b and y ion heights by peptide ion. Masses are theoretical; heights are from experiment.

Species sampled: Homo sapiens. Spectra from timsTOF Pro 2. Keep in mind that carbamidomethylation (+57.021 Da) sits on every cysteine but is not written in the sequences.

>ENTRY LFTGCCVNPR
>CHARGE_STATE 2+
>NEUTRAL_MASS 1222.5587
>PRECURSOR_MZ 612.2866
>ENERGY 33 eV
peak_mz, I, label
386.215, 0.44, y3
485.283, 1.00, y4
645.314, 0.58, y5
862.366, 0.47, y7
952.402, 0.94, b8
963.414, 0.16, y8
$$$$

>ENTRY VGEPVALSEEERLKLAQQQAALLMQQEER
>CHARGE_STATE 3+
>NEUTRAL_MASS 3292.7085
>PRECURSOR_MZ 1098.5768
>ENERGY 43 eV
peak_mz, I, label
482.261, 0.40, b5
689.321, 0.45, y5
820.362, 0.60, y6
825.957, 0.87, b15++
943.002, 0.47, y16++
989.534, 0.22, b18++
1053.563, 0.62, b19++
1181.142, 0.55, b22++
1188.604, 0.95, y10
1237.684, 1.00, b23++
1371.216, 0.40, y23++
1409.727, 0.18, b13
$$$$

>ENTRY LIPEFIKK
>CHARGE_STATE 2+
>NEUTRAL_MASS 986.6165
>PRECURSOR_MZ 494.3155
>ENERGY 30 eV
peak_mz, I, label
227.175, 0.28, b2
275.208, 0.30, y2
388.292, 0.71, y3
535.360, 0.64, y4
664.403, 0.83, y5
761.456, 1.00, y6
$$$$

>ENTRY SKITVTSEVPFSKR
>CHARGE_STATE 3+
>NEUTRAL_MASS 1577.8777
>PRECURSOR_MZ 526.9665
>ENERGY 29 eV
peak_mz, I, label
317.687, 0.48, y5++
329.218, 0.27, b3
390.246, 0.20, y3
430.266, 0.11, b4
525.783, 0.39, y9++
529.334, 0.15, b5
537.314, 0.25, y4
575.317, 0.05, y10++
625.841, 0.20, y11++
630.382, 0.11, b6
634.367, 1.00, y5
717.414, 0.05, b7
733.436, 0.22, y6
846.457, 0.18, b8
862.478, 0.13, y7
945.525, 0.05, b9
949.510, 0.12, y8
1050.558, 0.05, y9
1250.674, 0.24, y11
$$$$

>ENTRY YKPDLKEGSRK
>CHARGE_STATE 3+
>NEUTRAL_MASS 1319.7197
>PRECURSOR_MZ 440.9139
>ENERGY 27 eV
peak_mz, I, label
303.214, 0.16, y2
352.706, 0.84, y6++
409.248, 0.19, y7++
447.267, 1.00, y4
466.762, 0.46, y8++
515.288, 0.63, y9++
576.310, 0.97, y5
704.405, 0.76, y6
817.489, 0.41, y7
932.516, 0.39, y8
$$$$

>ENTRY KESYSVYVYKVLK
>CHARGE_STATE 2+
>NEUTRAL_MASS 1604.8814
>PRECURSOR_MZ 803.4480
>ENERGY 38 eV
peak_mz, I, label
260.197, 1.00, y2
345.177, 0.70, b3
359.265, 0.28, y3
508.240, 0.28, b4
595.272, 0.76, b5
650.424, 0.55, y5
694.341, 0.54, b6
749.492, 0.12, y6
857.404, 0.52, b7
912.555, 0.43, y7
956.472, 0.63, b8
1098.656, 0.60, y9
1247.631, 0.46, b10
1346.699, 0.68, b11
1348.751, 0.33, y11
1477.794, 0.30, y12
$$$$

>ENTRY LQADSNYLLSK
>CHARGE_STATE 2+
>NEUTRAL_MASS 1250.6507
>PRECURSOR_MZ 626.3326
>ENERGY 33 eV
peak_mz, I, label
234.145, 0.57, y2
242.150, 0.71, b2
347.229, 0.22, y3
460.313, 0.49, y4
623.376, 0.47, y5
629.289, 1.00, b6
737.419, 0.22, y6
824.451, 0.20, y7
939.478, 0.73, y8
1010.515, 0.41, y9
$$$$